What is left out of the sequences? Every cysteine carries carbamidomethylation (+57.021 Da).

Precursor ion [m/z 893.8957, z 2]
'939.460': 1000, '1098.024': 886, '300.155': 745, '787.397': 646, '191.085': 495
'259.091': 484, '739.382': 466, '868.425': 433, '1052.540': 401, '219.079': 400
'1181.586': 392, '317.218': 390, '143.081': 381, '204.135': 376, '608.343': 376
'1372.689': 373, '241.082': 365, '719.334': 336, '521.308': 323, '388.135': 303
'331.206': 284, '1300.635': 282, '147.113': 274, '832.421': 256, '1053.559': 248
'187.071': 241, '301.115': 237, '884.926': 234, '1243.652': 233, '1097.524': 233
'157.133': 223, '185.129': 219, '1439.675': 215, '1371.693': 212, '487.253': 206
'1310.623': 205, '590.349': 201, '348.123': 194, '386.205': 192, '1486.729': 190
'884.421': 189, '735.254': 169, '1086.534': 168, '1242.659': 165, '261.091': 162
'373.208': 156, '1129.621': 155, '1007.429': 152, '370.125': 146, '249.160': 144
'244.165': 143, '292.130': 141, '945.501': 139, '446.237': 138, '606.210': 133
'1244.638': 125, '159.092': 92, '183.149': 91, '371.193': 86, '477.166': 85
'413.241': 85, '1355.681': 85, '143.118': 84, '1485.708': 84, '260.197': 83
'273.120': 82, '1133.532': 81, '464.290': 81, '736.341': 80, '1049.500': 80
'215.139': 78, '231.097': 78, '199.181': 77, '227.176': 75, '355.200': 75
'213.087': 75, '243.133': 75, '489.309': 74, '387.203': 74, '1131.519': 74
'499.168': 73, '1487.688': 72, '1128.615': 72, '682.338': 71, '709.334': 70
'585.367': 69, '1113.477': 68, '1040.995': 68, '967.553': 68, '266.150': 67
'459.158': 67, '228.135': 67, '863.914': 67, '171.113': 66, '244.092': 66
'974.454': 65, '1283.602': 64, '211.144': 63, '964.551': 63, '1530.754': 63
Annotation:
* 147.11 = y(1) +K
* 204.14 = y(2) +G
* 317.22 = y(3) +L
* 464.29 = y(4) +F
* 521.31 = y(5) +G
* 608.34 = y(6) +S
* 739.38 = y(7) +M
* 868.43 = y(8) +E
* 939.46 = y(9) +A
* 1052.54 = y(10) +I
* 1181.59 = y(11) +E
* 1310.62 = y(12) +E
* 1439.68 = y(13) +E
* 219.08 = b(2) +SM
* 348.12 = b(3) +E
* 477.17 = b(4) +E
* 606.21 = b(5) +E
* 735.25 = b(6) +E
* 459.16 = b(4)-H2O
* 191.09 = a(2)
* 292.13 = internal-SGF
* 370.13 = internal-EEE-H2O
* 388.14 = internal-EEE
Top hit: SMEEEEIAEMSGFLGK [very high, 99%]
Calculated monoisotopic mass: 1785.7801 Da
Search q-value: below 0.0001
Source protein: Uncharacterized protein (B9G79_06620, A0A1Z3N712)
Position in protein: 82-97
Protein's organism: Bdellovibrio bacteriovorus
Observed mass: 1785.777 Da

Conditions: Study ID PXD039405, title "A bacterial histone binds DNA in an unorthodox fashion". The sample: organism: Bdellovibrio bacteriovorus; material: cells; extract: whole cell extract; method: Q Exactive, HCD, 120 min gradient. Digestion: trypsin. Peptide fragmentation: HCD.